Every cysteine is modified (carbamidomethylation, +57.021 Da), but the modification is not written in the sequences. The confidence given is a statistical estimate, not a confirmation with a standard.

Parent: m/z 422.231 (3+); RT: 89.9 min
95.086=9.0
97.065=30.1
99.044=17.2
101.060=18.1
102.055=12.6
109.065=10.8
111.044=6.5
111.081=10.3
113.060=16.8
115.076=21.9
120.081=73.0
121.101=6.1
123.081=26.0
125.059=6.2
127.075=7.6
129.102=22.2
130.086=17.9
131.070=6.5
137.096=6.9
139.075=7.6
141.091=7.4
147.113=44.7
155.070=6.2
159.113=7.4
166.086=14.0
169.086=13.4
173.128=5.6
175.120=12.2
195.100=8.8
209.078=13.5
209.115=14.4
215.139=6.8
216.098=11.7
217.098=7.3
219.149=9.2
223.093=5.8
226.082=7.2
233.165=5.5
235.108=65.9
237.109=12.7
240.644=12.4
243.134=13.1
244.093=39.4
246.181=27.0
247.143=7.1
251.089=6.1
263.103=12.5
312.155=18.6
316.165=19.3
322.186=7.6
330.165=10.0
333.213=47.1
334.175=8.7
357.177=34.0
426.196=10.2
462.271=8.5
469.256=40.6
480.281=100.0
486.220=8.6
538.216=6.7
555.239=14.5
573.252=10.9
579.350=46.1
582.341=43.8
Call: NELESLVFSVK (confidence 99%)
Calculated mass: 1263.6711 Da; Share of listed intensity explained: 60%; Source protein: Cytosolic heat shock protein 70 (GL50803_0088765, A8BCR6); Position in protein: 549-559; Measured neutral mass: 1263.671 Da
Assigned peaks: Imm-E at 102.055, Imm-F at 120.081, y1-H2O+ at 129.102, y1-NH3+ at 130.086, y1+ at 147.113, internal EL-CO at 215.139, a2+ at 216.098, internal FS-H2O at 217.098, internal VF-CO at 219.149, b2-H2O+ at 226.082, internal FS at 235.108, y4++ at 240.644, internal EL at 243.134, b2+ at 244.093, y2+ at 246.181, internal VF at 247.143, internal LES-H2O at 312.155, internal VFS-H2O at 316.165, internal LES at 330.165, y3+ at 333.213, internal VFS at 334.175, b3+ at 357.177, y4-H2O+ at 462.271, y4+ at 480.281, b4+ at 486.220, b5-H2O+ at 555.239, b5+ at 573.252, y5+ at 579.350

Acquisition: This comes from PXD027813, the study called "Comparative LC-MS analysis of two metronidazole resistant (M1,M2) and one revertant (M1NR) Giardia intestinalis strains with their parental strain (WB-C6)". The material is from Giardia lamblia ATCC 50803. Recorded for this sample: material: trophozoite cells; medium: TYI-S-33; strain: WB-C6; genotype: parental, metronidazole sensitive. The enzyme used for digestion was trypsin. Recorded with HCD fragmentation (instrument: Q Exactive Plus).